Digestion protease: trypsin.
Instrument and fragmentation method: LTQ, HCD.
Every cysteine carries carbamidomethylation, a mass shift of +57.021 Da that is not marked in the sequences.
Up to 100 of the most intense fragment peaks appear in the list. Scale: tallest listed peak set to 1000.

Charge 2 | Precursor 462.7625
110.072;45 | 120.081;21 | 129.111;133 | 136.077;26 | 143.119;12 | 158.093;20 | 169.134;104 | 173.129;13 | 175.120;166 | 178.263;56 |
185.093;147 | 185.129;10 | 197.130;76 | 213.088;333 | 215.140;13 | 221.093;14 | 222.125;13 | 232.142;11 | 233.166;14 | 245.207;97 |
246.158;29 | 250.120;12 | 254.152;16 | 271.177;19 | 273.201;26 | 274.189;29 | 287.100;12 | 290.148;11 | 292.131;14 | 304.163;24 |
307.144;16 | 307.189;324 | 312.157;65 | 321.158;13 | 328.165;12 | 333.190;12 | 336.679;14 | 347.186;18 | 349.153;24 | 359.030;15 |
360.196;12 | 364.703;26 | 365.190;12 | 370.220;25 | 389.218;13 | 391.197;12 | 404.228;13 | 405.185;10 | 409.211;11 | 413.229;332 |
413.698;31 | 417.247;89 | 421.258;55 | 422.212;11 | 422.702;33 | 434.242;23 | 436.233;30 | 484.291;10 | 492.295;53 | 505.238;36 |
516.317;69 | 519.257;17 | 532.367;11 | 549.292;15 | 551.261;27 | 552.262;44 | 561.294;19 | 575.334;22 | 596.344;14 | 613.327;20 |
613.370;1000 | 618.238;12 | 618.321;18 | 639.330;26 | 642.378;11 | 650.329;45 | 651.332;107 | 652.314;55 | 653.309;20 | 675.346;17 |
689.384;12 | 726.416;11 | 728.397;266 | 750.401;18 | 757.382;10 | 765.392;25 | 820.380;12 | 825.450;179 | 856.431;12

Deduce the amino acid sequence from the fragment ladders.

With a charge of 2+, the precursor at m/z 462.7625 amounts to 923.510 Da as a neutral molecule.

y series, read from the C-terminus, starting from water plus a proton (19.018):
y1 175.120: +156.102 = R
y2 304.163: +129.043 = E
y3 417.247: +113.084 = L/I
y4 516.317: +99.070 = V
y5 613.370: +97.053 = P
y6 728.397: +115.027 = D
y7 825.450: +97.053 = P
Final y -> MH+: 99.07 = V

b ions in order from the N-terminus, measured from a proton (1.007):
b2 197.130: +196.123 = a gap (could be P + V, in either order)
b3 312.157: +115.027 = D
b4 409.211: +97.054 = P
b? 750.401: +341.190 = a stretch of undetermined residues
What is left from the last b ion to MH+ less water: 156.11 = R

Matched to VPDPVIER, 923.508 Da calc. The mass differences alone cannot distinguish L from I.

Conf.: secure
Identified fragments: {"y1": 175.120, "y2": 304.163, "y3": 417.247, "y4": 516.317, "y5": 613.370, "y5(2+)": 307.189, "y6": 728.397, "y6(2+)": 364.703, "y7": 825.450, "y7(2+)": 413.229, "b2": 197.130, "b3": 312.157, "b4": 409.211, "b7": 750.401, "y1-17": 158.093, "y5-17": 596.344, "y7-18(2+)": 404.228, "b4-18": 391.197, "a2": 169.134, "int(PD-28)": 185.093, "int(PD)": 213.088}